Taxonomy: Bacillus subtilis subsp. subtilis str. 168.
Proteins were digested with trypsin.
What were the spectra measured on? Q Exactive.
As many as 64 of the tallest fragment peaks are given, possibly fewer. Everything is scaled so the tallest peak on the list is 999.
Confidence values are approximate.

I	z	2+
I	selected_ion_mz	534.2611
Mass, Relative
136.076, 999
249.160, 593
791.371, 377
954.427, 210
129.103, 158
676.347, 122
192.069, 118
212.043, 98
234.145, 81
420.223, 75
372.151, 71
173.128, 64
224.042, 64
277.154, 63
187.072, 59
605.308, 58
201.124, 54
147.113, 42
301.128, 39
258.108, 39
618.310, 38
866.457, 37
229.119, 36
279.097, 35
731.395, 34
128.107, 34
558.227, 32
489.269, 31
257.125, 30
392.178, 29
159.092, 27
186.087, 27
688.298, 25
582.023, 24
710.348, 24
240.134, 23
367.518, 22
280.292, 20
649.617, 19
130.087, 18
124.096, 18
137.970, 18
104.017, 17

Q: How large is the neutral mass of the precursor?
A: Mass (neutral) 1066.508 Da, computed as (m/z − 1.00728) × 2.

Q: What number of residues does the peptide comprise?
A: It contains 9 residues.

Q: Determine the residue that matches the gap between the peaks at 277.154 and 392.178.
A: The match is aspartate (D): gap 115.024, residue mass 115.027.

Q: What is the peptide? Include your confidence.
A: IYDAANWSK
ID confidence: confident, 99%

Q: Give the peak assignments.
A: 147.113 y1; 234.145 y2; 420.223 y3; 605.308 y5; 676.347 y6; 791.371 y7; 954.427 y8; 277.154 b2; 392.178 b3; 129.103 y1-H2O; 130.087 y1-NH3; 249.160 a2; 186.087 internal AN; 187.072 internal DA; 257.125 internal AAN; 258.108 internal DAA; 279.097 internal YD; 301.128 internal NW; 372.151 internal DAAN; 136.076 immonium Y; 159.092 immonium W

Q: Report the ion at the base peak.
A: The signal at m/z 136.076 is annotated immonium Y: the immonium ion of tyrosine.